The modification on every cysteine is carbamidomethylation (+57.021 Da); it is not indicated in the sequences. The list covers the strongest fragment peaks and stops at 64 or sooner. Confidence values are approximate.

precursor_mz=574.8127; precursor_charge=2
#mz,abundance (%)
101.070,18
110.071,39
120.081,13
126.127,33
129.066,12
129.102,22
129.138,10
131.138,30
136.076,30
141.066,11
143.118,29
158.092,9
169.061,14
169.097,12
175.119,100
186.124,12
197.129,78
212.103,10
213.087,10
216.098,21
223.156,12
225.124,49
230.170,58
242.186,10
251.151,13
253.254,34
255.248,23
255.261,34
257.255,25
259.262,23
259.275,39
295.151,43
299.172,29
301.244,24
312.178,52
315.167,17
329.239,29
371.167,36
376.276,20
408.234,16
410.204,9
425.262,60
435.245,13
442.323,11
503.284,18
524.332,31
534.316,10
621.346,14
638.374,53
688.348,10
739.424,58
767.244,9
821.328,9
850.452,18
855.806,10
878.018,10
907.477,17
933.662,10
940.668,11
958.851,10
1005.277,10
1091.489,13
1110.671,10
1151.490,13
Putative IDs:
#1 [Gln->pyro-Glu]-QLGQTNVLHR	99%
Molecular formula: C49H81N17O15 | Monoisotopic mass: 1147.6098 Da | Error: +0.9 ppm | From protein: Tyrosine-protein kinase shark (MGAL_10B045549, A0A8B6FTS3) | Taxon: Mytilus galloprovincialis | Precursor neutral mass: 1147.611 Da
Assignments:
- 101.07: imm. Q
- 110.07: imm. H
- 158.09: y1-NH3+
- 175.12: y1+
- 197.13: a2+
- 216.10: internal TN
- 223.16: internal LH-CO
- 225.12: b2+
- 251.15: internal LH
- 295.15: y2-NH3+
- 299.17: internal LGQ
- 312.18: y2+
- 315.17: internal TNV
- 408.23: y3-NH3+
- 410.20: b4+
- 425.26: y3+
- 524.33: y4+
- 621.35: y5-NH3+
- 638.37: y5+
- 739.42: y6+
- 850.45: y7-NH3+
- 907.48: y8-NH3+

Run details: Sample species: Mytilus galloprovincialis. Recorded for this sample: run type: fraction series; material: hemocytes; tmt mix: 5 control and 5 Vibrio splendidus infected pools; fraction: high pH fraction 2. Digestion: trypsin. Instrument of acquisition: LTQ Orbitrap Elite.